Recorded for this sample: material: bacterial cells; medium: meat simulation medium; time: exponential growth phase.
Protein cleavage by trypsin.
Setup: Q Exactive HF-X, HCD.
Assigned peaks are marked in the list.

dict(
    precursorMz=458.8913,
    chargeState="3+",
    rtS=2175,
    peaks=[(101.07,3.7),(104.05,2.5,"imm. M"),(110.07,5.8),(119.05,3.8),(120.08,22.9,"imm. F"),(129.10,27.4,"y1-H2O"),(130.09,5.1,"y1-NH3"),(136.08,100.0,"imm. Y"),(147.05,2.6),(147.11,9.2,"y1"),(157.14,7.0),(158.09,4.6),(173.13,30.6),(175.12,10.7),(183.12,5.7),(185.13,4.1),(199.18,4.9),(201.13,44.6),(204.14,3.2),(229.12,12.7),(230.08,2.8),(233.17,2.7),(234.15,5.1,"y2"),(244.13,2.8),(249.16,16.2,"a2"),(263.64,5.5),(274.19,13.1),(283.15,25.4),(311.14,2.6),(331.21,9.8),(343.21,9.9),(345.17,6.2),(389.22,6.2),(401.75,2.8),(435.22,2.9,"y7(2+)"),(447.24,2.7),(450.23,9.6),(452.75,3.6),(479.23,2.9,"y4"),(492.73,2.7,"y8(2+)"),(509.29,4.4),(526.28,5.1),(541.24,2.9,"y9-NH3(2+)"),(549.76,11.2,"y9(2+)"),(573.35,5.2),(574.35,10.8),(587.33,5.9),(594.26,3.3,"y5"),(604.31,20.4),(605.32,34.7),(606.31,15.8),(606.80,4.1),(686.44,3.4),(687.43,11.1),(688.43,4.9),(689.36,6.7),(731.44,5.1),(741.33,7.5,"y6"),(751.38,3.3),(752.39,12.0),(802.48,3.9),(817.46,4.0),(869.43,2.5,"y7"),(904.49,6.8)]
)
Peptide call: YLNDKFDNMSK - 0.99
Modified residues: none
Formula: C60H91N15O20S
Calculated monoisotopic mass: 1373.6286 Da
Mass error: +17.1 ppm
Bond coverage: 8 of 10
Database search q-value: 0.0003
Measured neutral mass: 1373.652 Da